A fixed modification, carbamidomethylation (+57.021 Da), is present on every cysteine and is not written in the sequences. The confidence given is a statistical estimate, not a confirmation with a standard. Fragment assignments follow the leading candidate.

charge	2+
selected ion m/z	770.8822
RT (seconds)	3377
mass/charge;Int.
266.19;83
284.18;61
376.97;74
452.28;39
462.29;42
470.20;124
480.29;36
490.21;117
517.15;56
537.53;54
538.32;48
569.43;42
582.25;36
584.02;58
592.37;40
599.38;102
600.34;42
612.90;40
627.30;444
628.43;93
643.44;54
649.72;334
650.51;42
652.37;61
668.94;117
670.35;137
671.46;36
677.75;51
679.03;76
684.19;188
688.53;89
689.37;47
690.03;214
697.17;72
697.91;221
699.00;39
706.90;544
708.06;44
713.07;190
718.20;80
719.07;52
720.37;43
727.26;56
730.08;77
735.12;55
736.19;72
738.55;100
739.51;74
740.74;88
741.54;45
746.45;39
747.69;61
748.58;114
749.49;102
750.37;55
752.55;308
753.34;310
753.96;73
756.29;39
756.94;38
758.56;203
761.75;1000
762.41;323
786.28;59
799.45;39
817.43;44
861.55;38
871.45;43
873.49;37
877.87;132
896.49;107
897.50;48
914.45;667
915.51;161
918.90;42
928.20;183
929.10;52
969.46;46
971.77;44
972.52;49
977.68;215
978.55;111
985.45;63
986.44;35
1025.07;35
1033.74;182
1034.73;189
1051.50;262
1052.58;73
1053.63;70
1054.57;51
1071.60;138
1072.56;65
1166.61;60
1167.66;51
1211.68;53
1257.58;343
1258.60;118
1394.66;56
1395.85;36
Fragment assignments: 284.18: y2, 470.20: y4, 569.43: y5, 670.35: y6, 817.43: y7, 914.45: y8, 1051.50: y9, 1166.61: y10, 668.94: y12 2+, 490.21: b5, 627.30: b6, 871.45: b8, 972.52: b9, 1071.60: b10, 1257.58: b12, 1394.66: b13, 266.19: y2-H2O, 452.28: y4-H2O, 652.37: y6-H2O, 799.45: y7-H2O, 896.49: y8-H2O, 688.53: y13-H2O 2+, 462.29: a5, 599.38: a6, 761.75: parent-H2O 2+, 628.43: b6 13C, 671.46: y6 13C, 915.51: y8 13C, 1052.58: y9 13C, 1072.56: b10 13C, 1167.66: y10 13C, 1258.60: b12 13C, 1395.85: b13 13C
Matches:
  FGGLDHPFTVGEHK: very high
Molecular formula: C71H101N19O20; Monoisotopic mass: 1539.7470 Da; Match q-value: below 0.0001; From protein: Aldose 1-epimerase (NWMN_2239, A0A0H3KIG5); Neutral mass: 1539.750 Da

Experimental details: The sample was obtained from Staphylococcus aureus subsp. aureus str. Newman. Sample conditions: strain: Newman; material: cells; medium: chemically defined medium without methionine; treatment: methionine addition after methionine deprivation; dose: 10 mM methionine; time: 60 min after methionine addition; method: Orbitrap Elite, label-free. Enzyme used for proteolysis: trypsin. Method used for fragmentation: CID. Expect fragment mass errors of up to 0.5 m/z.